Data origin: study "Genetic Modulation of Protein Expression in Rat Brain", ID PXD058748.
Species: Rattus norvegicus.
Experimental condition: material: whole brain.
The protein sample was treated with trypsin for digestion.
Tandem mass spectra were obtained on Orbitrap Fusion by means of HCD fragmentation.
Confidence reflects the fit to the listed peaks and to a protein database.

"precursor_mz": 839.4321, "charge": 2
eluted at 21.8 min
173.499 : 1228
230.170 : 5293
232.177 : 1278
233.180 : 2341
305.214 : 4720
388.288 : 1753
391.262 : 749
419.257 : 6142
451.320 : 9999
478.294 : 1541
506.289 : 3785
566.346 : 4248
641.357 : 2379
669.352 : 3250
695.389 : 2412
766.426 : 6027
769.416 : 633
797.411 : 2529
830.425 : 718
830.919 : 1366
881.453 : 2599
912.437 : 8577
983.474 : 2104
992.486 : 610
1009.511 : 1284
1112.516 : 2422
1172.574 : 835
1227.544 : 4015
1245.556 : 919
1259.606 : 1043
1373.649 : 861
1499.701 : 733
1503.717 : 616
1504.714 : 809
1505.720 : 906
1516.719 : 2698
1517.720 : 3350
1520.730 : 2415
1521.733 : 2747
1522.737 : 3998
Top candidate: [+304.2071]-NSYQDAEDK[+304.2071] (0.99)
Modifications: a TMTpro tag on the N-terminus and a TMTpro tag on K9 | Error: -0.4 ppm | Intensity explained: 70% | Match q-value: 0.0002 | From protein: Non-muscle caldesmon (Cald1, Q62736) | Protein positions: 169-177
Interpreted peaks:
| m/z | ion |
|---|---|
| 305.21 | cleaved tag |
| 391.26 | a1 |
| 419.26 | b1 |
| 451.32 | y1 |
| 478.29 | a2 |
| 506.29 | b2 |
| 566.35 | y2 |
| 641.36 | a3 |
| 669.35 | b3 |
| 695.39 | y3 |
| 766.43 | y4 |
| 769.42 | a4 |
| 797.41 | b4 |
| 830.43 | precursor-H2O^2 |
| 830.92 | precursor-NH3^2 |
| 881.45 | y5 |
| 912.44 | b5 |
| 983.47 | b6 |
| 992.49 | y6-NH3 |
| 1009.51 | y6 |
| 1112.52 | b7 |
| 1172.57 | y7 |
| 1227.54 | b8 |
| 1259.61 | y8 |